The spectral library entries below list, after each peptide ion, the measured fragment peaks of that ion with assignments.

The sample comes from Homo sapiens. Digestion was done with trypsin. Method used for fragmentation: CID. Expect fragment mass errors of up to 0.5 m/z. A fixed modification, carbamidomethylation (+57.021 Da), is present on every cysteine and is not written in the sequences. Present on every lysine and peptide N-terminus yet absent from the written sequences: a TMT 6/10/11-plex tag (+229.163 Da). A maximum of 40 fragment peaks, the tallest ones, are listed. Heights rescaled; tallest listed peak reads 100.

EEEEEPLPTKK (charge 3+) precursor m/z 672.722
376.43 7 = y1
466.54 92 = y4 2+
467.44 6
488.32 7 = b2
571.31 47 = y6 2+
572.01 45
617.30 10 = b3
620.31 6
627.06 11 = y7-H2O 2+
636.05 11 = y7 2+
640.93 10
652.15 13
657.75 7
658.53 16
661.75 11
666.82 13 = parent-H2O 3+
700.63 8 = y8 2+
746.33 18 = b4
747.38 8 = b4 isotope
764.80 6 = y9 2+
765.68 10
775.57 6
821.26 9
829.75 15 = y10 2+
830.56 8
847.40 6
875.35 46 = b5
876.40 24 = b5 isotope
877.30 7
894.44 23
921.63 16
922.67 12
930.19 74
931.29 100
932.31 58
933.58 7
1064.66 7
1085.47 15 = b7
1086.43 13 = b7 isotope
1087.41 6
Certainty: firm